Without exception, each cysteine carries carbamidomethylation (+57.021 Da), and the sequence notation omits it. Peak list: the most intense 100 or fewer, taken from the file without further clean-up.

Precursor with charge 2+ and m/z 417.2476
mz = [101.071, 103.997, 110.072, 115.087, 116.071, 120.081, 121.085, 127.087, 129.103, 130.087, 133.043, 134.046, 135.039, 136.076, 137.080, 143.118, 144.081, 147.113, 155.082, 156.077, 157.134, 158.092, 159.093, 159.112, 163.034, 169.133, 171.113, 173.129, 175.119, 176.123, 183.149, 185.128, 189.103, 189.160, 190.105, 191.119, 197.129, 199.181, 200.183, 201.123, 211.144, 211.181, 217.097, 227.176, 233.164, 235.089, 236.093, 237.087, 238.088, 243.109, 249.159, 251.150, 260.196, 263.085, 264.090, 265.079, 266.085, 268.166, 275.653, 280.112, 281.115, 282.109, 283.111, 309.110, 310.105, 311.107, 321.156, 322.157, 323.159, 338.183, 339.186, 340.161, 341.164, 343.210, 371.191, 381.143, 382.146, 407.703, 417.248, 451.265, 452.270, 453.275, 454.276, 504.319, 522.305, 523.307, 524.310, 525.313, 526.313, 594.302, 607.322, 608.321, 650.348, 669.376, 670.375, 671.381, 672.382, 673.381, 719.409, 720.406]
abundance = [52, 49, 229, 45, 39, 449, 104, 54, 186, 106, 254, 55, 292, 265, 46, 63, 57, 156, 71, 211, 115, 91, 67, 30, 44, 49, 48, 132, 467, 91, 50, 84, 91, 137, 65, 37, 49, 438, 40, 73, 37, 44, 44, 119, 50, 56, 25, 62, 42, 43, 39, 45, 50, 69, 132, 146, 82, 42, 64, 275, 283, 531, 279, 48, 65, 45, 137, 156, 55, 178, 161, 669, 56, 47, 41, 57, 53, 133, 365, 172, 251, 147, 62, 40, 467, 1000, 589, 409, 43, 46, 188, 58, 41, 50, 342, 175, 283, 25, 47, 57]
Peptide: ILGPIPSH (more likely than not, 70%)
Measured neutral mass: 832.481 Da
Peak annotations:
imm. H 110.072
y1 156.077
a2 199.181
a2 M+1 200.183
b2 227.176
y2 243.109
y5(2+) 275.653
y3 340.161
y3 M+1 341.164
parent(2+) 417.248
y6 607.322
y6 M+1 608.321
y7 720.406

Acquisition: Sample details: organism: Gallus gallus; fraction: high-pH fraction 7. The enzyme used for digestion was trypsin. Instrument: Q Exactive (fragmentation by HCD).